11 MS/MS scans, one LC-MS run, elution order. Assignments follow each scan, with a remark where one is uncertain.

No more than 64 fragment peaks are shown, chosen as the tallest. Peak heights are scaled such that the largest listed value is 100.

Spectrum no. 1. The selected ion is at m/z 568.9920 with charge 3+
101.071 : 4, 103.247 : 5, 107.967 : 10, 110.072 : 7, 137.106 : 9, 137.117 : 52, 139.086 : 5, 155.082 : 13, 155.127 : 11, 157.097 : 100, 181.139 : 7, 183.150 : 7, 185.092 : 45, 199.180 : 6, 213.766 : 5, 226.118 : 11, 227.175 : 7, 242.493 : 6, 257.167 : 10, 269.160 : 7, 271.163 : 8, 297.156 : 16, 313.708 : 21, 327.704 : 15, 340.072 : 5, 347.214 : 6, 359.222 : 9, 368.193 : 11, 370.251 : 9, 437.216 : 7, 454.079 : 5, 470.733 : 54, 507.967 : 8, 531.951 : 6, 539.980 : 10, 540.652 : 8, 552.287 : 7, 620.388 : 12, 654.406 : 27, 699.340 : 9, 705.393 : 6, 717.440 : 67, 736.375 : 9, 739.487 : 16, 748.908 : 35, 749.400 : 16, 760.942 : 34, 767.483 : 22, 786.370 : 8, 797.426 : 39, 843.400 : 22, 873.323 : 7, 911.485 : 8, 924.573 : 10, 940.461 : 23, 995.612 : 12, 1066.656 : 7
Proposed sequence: SPPGAAASAAAK(+8)PPPLSAK(+8), fairly confident
Formula: C63[13C]12H125N17[15N]4O23
Mass error: +0.0 ppm
Bonds covered: 9 of 18
Protein's organism: Homo sapiens
Fragment annotation: 157.097 (a2), 717.440 (y7), 137.117 (y1-H2O), 185.092 (b2), 760.942 (y17++), 297.156 (int. PGAA), 995.612 (y10), 620.388 (y6), 226.118 (int. PGA), 155.127 (y1), 368.193 (int. PGAAA), 539.980 (y18+++), 924.573 (y9), 359.222 (y7++), 1066.656 (y11), 552.287 (b7)

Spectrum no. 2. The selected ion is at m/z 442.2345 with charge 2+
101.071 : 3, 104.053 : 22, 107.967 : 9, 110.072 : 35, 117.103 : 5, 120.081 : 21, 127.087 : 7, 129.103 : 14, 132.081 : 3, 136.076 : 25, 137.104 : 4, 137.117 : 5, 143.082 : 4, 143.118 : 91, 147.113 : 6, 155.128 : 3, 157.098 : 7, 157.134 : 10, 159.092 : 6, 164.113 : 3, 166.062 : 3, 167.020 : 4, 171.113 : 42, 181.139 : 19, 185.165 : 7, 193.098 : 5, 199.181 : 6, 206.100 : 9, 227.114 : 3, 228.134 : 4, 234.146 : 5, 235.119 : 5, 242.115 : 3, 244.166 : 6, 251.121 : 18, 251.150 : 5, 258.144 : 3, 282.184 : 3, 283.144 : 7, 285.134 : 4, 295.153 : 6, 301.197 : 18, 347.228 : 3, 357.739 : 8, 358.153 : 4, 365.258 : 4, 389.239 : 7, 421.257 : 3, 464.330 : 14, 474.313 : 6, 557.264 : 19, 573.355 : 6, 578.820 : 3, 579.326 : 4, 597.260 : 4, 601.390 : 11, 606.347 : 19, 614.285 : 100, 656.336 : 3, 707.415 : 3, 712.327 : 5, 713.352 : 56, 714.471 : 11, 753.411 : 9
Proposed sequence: GIVGGGMMR(+6), confident
Formula: C29[13C]6H64N12O10S2
Mass error: +3.8 ppm
Bonds covered: 4 of 8
Protein's organism: Homo sapiens
Fragment annotation: 614.285 (y6), 143.118 (a2), 713.352 (y7), 171.113 (b2), 104.053 (imm M), 181.139 (y1), 557.264 (y5), 129.103 (int. VG-CO), 157.098 (int. VG), 295.153 (y2-NH3), 597.260 (y6-NH3), 164.113 (y1-NH3)

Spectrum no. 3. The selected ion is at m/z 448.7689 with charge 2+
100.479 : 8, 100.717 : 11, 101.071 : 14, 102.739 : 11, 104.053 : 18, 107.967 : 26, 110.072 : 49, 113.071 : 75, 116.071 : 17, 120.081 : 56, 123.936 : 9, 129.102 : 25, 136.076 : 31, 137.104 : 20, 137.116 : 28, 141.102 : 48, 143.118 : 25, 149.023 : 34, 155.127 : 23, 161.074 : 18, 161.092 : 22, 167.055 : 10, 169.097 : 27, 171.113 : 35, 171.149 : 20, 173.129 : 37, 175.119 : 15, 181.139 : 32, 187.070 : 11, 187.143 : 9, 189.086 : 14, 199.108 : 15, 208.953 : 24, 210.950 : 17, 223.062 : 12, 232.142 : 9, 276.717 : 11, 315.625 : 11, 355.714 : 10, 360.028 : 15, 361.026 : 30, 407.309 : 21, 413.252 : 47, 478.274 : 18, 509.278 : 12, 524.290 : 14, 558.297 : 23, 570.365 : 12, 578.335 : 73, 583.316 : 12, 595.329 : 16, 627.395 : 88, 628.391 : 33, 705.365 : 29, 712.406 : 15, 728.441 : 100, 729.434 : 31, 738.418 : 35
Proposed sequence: APTGYIIR(+6), confident
Formula: C35[13C]6H67N11O11
Mass error: +1.1 ppm
Bonds covered: 6 of 7
Protein's organism: Homo sapiens
Fragment annotation: 728.441 (y6), 627.395 (y5), 141.102 (a2), 413.252 (y7++), 181.139 (y1), 136.076 (imm Y), 169.097 (b2), 407.309 (y3), 570.365 (y4), 355.714 (y6-H2O++)

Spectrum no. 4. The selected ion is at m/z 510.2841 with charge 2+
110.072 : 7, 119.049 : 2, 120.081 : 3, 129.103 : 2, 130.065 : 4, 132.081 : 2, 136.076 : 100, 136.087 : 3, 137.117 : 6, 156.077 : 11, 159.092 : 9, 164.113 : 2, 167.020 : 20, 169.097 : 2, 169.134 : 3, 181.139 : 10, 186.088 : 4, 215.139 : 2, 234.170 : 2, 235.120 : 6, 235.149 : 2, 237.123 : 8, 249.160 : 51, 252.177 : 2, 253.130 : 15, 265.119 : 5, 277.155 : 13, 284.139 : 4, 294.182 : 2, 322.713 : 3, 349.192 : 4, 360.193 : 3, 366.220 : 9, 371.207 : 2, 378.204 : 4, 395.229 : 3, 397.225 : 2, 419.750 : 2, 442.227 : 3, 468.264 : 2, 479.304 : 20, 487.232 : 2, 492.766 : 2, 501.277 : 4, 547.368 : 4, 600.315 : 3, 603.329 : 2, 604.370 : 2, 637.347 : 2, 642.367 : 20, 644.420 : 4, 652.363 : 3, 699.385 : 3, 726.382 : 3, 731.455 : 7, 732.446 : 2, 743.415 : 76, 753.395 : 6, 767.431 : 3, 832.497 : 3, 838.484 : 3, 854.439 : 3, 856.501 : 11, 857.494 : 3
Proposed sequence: YLTYLNAR(+6), confident
Formula: C41[13C]6H72N12O13
Mass error: -0.6 ppm
Bonds covered: 7 of 7
Protein's organism: Homo sapiens
Fragment annotation: 136.076 (imm Y), 743.415 (y6), 249.160 (a2), 642.367 (y5), 479.304 (y4), 277.155 (b2), 856.501 (y7), 181.139 (y1), 366.220 (y3), 237.123 (int. TY-CO), 265.119 (int. TY), 501.277 (precursor-H2O++), 349.192 (y3-NH3), 378.204 (b3), 186.088 (int. NA), 838.484 (y7-H2O), 360.193 (b3-H2O), 726.382 (y6-NH3), 215.139 (int. LT), 252.177 (y2), 419.750 (y7-H2O++), 235.149 (y2-NH3), 164.113 (y1-NH3)

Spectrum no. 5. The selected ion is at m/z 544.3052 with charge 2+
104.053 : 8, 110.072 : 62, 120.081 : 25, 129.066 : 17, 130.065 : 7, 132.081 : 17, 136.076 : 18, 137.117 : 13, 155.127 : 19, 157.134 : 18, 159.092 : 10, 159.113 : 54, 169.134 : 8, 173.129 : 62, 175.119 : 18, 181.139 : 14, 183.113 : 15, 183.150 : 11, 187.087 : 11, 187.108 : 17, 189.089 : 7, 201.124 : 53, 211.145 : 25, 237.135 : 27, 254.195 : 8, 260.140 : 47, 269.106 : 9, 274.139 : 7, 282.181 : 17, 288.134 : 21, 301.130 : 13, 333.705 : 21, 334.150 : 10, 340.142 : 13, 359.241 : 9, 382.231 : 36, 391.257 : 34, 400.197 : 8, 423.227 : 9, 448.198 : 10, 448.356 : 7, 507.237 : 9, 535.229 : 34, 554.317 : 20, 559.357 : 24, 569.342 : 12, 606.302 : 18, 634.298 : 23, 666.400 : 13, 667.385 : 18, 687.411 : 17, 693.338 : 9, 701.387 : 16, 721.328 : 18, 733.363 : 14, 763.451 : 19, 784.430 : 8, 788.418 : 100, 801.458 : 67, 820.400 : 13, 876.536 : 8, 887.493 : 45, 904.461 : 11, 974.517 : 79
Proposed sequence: ISVSFYHVK(+8), confident
Formula: C46[13C]6H78N10[15N]2O13
Mass error: +0.5 ppm
Bonds covered: 8 of 8
Protein's organism: Homo sapiens
Fragment annotation: 788.418 (y6), 974.517 (y8), 110.072 (imm H), 173.129 (a2), 159.113 (int. SV-CO), 201.124 (b2), 887.493 (y7), 535.229 (int. SFYH), 391.257 (y3), 237.135 (int. HV), 120.081 (imm F), 554.317 (y4), 155.127 (y1), 136.076 (imm Y), 282.181 (b3-H2O), 187.108 (int. SV), 701.387 (y5), 183.113 (b2-H2O), 137.117 (y1-H2O), 301.130 (int. YH), 448.198 (int. FYH), 254.195 (y2), 400.197 (int. YHV), 274.139 (int. SVS)

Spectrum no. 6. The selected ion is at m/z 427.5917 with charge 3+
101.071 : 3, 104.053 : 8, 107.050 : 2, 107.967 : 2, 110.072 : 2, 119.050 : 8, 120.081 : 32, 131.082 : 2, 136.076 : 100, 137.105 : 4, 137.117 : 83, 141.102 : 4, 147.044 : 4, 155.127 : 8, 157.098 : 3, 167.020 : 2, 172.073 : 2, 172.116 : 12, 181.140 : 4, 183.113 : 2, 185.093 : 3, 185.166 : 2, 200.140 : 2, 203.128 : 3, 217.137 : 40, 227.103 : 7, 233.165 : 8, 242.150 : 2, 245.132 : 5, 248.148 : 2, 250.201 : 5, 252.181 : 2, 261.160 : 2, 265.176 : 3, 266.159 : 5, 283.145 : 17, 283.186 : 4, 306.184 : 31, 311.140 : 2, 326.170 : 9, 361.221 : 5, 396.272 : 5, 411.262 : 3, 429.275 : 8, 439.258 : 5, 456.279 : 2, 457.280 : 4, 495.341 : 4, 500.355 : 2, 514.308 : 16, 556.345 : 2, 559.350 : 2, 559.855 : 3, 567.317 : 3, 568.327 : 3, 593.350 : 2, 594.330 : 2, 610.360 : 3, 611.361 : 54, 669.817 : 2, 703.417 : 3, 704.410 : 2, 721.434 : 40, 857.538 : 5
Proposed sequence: YFLK(+8)PEVLQK(+8), confident
Formula: C50[13C]12H97N9[15N]4O15
Mass error: +1.7 ppm
Bonds covered: 8 of 9
Protein's organism: Homo sapiens
Fragment annotation: 136.076 (imm Y), 137.117 (y1-H2O), 721.434 (y6), 120.081 (imm F), 283.145 (a2), 326.170 (int. PEV), 429.275 (y7++), 155.127 (y1), 266.159 (y2-NH3), 361.221 (y6++), 857.538 (y7), 439.258 (int. PEVL), 396.272 (y3), 283.186 (y2), 495.341 (y4), 101.071 (imm Q), 567.317 (int. PEVLQ), 559.855 (y9++ isotope), 265.176 (y2-H2O), 703.417 (y6-H2O), 704.410 (y6-NH3), 559.350 (y9++), 311.140 (b2)

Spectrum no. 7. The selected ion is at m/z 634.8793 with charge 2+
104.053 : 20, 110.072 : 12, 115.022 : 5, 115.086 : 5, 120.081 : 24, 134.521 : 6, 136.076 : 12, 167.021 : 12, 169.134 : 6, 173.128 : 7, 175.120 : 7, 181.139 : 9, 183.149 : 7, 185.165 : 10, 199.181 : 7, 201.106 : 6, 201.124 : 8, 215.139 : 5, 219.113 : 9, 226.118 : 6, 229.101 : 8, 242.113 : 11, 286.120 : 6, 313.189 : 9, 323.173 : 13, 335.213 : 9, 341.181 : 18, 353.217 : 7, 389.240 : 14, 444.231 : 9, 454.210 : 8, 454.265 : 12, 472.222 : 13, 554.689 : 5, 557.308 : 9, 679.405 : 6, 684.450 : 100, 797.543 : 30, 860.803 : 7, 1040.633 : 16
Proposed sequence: MPGSVIPPPLVR(+6), leaning
Fragment annotation: 684.450 (y6), 104.053 (imm M), 341.181 (int. PGSV), 472.222 (b5), 454.265 (int. PGSVI), 242.113 (int. PGS), 444.231 (a5), 181.139 (y1), 229.101 (b2), 454.210 (b5-H2O), 286.120 (b3), 201.106 (a2)

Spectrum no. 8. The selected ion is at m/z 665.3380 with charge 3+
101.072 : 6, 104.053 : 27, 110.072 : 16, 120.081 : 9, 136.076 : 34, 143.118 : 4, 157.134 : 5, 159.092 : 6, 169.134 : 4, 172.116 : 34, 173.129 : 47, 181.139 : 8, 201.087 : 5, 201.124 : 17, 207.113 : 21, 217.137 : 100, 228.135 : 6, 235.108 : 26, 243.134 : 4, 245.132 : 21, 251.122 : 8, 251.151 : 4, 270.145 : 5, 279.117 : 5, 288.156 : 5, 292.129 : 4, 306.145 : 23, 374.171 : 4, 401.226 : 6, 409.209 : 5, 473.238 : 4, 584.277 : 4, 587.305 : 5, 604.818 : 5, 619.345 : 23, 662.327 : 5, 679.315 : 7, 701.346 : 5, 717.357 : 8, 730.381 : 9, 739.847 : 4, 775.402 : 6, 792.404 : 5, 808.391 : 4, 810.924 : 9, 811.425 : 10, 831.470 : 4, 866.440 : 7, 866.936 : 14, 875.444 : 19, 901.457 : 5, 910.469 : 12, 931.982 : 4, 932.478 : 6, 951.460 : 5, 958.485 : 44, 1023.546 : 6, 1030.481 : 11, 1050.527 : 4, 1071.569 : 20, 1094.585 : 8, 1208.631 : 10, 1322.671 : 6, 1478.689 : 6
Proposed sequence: MIEAVQNHIGSLNWGYR(+6), confident
Formula: C82[13C]6H134N26O25S
Mass error: -0.7 ppm
Bonds covered: 13 of 16
Protein's organism: Homo sapiens
Fragment annotation: 217.137 (a2), 173.129 (int. SL-CO), 958.485 (y8), 136.076 (imm Y), 104.053 (imm M), 245.132 (b2), 1071.569 (y9), 875.444 (y15++), 201.124 (int. SL), 110.072 (imm H), 866.936 (y15-NH3++), 811.425 (y14++ isotope), 1208.631 (y10), 810.924 (y14++), 181.139 (y1), 717.357 (y12-NH3++), 866.440 (y15-H2O++), 1322.671 (y11), 101.072 (imm Q), 775.402 (y13++), 228.135 (int. VQ), 159.092 (imm W), 932.478 (y16++ isotope), 401.226 (y3), 201.087 (int. EA), 587.305 (y4), 701.346 (y5), 901.457 (y7), 604.818 (y10++), 243.134 (int. IE), 931.982 (y16++), 374.171 (b3), 251.151 (int. HI)

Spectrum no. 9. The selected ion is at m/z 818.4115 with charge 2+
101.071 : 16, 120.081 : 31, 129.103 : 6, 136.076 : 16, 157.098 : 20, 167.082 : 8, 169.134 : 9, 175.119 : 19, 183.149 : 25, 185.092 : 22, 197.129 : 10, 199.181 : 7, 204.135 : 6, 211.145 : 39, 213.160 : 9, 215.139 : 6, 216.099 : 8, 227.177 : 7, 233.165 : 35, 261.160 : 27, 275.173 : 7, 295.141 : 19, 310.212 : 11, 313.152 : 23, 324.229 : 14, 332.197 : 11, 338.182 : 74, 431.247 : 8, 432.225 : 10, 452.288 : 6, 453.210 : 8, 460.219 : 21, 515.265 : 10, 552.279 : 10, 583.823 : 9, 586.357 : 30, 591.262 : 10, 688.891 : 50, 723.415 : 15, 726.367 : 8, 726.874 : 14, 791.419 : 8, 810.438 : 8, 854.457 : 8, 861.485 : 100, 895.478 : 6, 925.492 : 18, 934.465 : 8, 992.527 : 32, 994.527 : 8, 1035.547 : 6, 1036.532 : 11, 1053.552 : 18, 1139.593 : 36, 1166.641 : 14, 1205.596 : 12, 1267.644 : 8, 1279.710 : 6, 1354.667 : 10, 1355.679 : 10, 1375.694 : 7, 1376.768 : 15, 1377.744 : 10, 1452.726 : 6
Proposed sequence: PSPSQFMPLVVDYR, confident
Formula: C75H114N18O21S
Mass error: -2.6 ppm
Bonds covered: 9 of 13
Protein's organism: Homo sapiens
Fragment annotation: 861.485 (y7), 338.182 (y2), 1139.593 (y9), 992.527 (y8), 120.081 (imm F), 313.152 (int. PSQ), 185.092 (b2), 460.219 (int. PSQF), 157.098 (a2), 175.119 (y1), 295.141 (int. PSQ-H2O), 101.071 (imm Q), 136.076 (imm Y), 726.874 (y12++ isotope), 310.212 (int. PLV), 552.279 (y4), 591.262 (int. PSQFM), 167.082 (b2-H2O), 453.210 (y3), 726.367 (y12++), 431.247 (y7++), 1267.644 (y10)

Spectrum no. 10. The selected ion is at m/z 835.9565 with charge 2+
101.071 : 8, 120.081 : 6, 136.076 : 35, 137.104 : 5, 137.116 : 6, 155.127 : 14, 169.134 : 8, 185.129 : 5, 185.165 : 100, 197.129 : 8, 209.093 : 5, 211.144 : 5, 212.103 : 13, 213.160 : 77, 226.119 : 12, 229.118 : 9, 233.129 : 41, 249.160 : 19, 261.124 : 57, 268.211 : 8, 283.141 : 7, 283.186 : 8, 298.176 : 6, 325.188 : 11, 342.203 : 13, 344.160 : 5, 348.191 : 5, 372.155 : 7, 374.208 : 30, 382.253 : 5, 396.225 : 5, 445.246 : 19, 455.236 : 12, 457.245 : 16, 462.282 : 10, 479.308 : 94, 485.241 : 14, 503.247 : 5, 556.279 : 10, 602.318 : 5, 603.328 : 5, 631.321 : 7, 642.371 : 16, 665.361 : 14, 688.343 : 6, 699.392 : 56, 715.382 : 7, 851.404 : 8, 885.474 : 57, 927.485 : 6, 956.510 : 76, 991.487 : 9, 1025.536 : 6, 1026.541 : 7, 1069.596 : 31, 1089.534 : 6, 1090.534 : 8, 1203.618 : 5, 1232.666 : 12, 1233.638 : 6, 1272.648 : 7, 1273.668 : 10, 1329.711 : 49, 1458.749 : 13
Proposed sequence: IVEPYIAWGYPNLK(+8), confident
Formula: C76[13C]6H119N15[15N]2O20
Mass error: +1.5 ppm
Bonds covered: 12 of 13
Protein's organism: Homo sapiens
Fragment annotation: 185.165 (a2), 479.308 (y4), 213.160 (b2), 956.510 (y8), 261.124 (int. PY), 885.474 (y7), 699.392 (y6), 1329.711 (y11), 233.129 (int. PY-CO), 136.076 (imm Y), 1069.596 (y9), 374.208 (int. PYI), 445.246 (int. PYIA), 642.371 (y5), 155.127 (y1), 665.361 (y11++), 342.203 (b3), 212.103 (int. PN), 1458.749 (y12), 1232.666 (y10), 325.188 (int. PNL), 462.282 (y4-NH3), 229.118 (int. VE), 268.211 (y2), 631.321 (int. PYIAW), 688.343 (int. PYIAWG), 137.116 (y1-H2O), 185.129 (int. IA), 602.318 (b5), 348.191 (int. YIA), 503.247 (int. EPYI), 382.253 (y3)

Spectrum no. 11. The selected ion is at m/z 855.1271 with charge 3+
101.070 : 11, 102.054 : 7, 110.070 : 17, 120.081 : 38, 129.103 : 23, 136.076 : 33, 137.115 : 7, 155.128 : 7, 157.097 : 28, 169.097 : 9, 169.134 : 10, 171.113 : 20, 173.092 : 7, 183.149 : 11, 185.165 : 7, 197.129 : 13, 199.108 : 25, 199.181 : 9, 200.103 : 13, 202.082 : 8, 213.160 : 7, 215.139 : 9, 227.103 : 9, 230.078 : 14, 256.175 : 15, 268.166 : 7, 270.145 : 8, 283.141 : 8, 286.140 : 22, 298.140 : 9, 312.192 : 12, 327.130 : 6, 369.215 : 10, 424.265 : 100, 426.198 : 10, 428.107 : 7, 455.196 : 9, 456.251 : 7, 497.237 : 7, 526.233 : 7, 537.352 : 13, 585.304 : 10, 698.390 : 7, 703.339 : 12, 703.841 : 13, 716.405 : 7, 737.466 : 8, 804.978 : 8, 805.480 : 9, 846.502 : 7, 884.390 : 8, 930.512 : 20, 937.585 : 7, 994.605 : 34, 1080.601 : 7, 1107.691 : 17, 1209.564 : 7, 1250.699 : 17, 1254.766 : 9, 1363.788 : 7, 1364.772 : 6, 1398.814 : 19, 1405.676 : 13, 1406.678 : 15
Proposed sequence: GVEITGFPEAQALGLEVFHAGTALK(+8), fairly confident
Formula: C111[13C]6H183N27[15N]2O35
Mass error: +0.8 ppm
Bonds covered: 7 of 24
Protein's organism: Homo sapiens
Fragment annotation: 120.081 (imm F), 157.097 (b2), 129.103 (a2), 286.140 (b3), 930.512 (y18++), 1250.699 (y12), 110.070 (imm H), 101.070 (imm Q), 426.198 (int. PEAQ), 298.140 (int. PEA), 155.128 (y1), 137.115 (y1-H2O), 1080.601 (y10), 1363.788 (y13), 497.237 (int. PEAQA), 102.054 (imm E)

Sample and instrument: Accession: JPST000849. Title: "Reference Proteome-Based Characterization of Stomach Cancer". The sample was obtained from Homo sapiens. Protease: trypsin. The instrument was Q Exactive, and the fragmentation method was HCD.